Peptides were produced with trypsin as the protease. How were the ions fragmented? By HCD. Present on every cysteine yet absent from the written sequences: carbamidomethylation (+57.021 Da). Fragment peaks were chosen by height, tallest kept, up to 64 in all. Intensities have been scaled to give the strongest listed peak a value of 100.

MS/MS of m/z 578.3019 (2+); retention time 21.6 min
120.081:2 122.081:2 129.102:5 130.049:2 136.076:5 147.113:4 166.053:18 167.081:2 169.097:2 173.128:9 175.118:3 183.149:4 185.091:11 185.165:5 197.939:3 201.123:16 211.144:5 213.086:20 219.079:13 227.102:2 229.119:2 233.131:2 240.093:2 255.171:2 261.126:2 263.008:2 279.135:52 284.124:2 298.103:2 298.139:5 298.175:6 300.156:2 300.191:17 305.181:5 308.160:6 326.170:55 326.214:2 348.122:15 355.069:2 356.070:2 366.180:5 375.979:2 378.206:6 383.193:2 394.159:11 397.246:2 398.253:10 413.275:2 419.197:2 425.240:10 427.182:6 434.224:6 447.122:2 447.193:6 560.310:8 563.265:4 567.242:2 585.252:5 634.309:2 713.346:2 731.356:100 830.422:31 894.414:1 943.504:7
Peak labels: 731.356 is y(7); 326.170 is b(3); 830.422 is y(8); 213.086 is b(2); 201.123 is y(2)-NH3; 185.091 is a(2); 425.240 is b(4); 943.504 is y(9); 308.160 is b(3)-H2O; 298.175 is a(3); 427.182 is internal PAEE; 434.224 is y(4); 305.181 is y(3); 129.102 is y(1)-H2O; 211.144 is internal PI; 585.252 is internal PAEESA; 298.139 is internal PAE; 366.180 is y(7)++; 563.265 is y(5); 147.113 is y(1); 183.149 is internal PI-CO; 397.246 is a(4); 713.346 is y(7)-H2O; 169.097 is internal PA; 634.309 is y(6)
Candidates, best first: {"DPIVPAEESAK": "99%"}
Mods: none | Chemical formula: C50H82N12O19 | Matched intensity: 59% | Backbone bonds with an ion: 8 of 10 | Source protein: D-3-phosphoglycerate dehydrogenase (Phgdh, A0A2B4SYA0) | Stretches of unproven order: D1-P2, S9-A10